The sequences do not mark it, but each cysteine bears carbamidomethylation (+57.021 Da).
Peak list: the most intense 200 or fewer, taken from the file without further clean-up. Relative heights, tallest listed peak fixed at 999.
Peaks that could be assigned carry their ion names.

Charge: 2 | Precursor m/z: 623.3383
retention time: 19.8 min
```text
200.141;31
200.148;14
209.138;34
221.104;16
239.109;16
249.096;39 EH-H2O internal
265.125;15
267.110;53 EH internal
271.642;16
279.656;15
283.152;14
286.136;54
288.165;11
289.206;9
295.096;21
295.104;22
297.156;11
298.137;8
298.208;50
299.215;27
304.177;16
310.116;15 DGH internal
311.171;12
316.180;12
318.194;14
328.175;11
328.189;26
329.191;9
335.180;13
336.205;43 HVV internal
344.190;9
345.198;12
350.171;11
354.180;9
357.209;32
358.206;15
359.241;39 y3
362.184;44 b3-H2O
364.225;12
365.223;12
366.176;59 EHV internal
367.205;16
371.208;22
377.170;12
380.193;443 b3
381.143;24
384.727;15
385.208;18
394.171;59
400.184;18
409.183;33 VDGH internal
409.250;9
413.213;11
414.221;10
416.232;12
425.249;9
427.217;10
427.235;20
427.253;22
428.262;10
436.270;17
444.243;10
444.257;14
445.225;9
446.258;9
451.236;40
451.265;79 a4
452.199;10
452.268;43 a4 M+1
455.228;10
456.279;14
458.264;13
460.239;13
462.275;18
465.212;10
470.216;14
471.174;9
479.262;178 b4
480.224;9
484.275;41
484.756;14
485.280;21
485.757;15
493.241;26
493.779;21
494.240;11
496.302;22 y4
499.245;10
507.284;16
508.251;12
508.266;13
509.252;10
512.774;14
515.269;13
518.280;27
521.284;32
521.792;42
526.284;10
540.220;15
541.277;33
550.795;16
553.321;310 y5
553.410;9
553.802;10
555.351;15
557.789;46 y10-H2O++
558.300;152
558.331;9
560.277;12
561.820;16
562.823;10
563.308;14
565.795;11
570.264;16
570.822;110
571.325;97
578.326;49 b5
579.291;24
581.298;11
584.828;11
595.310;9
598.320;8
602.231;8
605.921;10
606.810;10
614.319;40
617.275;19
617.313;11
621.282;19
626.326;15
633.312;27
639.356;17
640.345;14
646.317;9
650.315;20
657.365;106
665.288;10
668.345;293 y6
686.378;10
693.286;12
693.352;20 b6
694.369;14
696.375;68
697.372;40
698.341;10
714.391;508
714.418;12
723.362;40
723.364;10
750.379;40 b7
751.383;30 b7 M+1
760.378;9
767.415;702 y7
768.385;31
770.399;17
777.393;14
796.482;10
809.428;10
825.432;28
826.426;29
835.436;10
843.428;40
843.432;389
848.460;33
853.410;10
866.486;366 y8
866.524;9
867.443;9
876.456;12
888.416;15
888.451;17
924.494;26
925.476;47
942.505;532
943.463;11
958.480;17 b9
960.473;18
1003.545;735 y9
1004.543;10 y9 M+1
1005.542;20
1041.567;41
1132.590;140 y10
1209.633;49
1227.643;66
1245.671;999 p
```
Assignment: LEHVVDGHALR
Chance of being right: 99%
Theoretical neutral mass: 1244.6626 Da
Intensity explained: 51%
Cleavages seen: 9 of 10
Source protein: Bifunctional uridylyltransferase/uridylyl-removing enzyme (glnD, B8GWX0)
Protein positions: 10-20
Organism: Caulobacter vibrioides
Measured neutral mass: 1244.662 Da
Residues the ladder does not order: L10-R11

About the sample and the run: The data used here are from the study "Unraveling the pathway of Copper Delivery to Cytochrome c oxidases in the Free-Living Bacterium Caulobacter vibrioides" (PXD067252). The specimen is from Caulobacter vibrioides NA1000. Cleaved with trypsin. The data come from timsTOF Pro.